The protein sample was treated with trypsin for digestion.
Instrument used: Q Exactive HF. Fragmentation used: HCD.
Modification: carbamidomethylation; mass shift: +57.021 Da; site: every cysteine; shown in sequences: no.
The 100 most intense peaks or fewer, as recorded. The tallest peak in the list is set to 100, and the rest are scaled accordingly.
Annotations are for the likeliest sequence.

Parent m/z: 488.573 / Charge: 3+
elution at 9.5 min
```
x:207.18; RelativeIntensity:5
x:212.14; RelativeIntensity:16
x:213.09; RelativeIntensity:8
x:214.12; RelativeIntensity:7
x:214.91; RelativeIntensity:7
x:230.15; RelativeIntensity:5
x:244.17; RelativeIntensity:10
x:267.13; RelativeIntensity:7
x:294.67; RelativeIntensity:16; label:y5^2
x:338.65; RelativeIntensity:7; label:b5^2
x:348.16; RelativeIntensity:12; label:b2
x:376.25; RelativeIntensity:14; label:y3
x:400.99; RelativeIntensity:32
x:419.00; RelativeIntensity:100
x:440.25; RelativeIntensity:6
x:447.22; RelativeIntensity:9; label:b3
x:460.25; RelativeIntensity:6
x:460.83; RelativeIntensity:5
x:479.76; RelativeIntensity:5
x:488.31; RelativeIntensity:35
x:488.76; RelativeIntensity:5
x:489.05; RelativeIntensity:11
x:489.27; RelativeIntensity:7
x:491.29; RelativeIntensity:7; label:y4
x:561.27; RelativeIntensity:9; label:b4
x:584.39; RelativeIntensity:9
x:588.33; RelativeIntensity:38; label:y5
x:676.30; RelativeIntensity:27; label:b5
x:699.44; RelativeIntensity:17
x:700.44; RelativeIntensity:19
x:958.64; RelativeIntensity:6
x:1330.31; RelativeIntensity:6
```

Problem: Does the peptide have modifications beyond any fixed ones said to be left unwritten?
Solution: Yes, list lactylation on K1 and oxidation on M2.

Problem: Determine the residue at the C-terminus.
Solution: The residue is lysine (K).

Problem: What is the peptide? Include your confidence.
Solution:
* K[Lactyl]M[Oxidation]VNDAEPDTKK | 0.90

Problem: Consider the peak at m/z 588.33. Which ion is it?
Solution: m/z 588.33 represents y5, namely the last 5 residues (PDTKK), charge 1+.

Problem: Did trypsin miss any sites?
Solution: 1: after K11.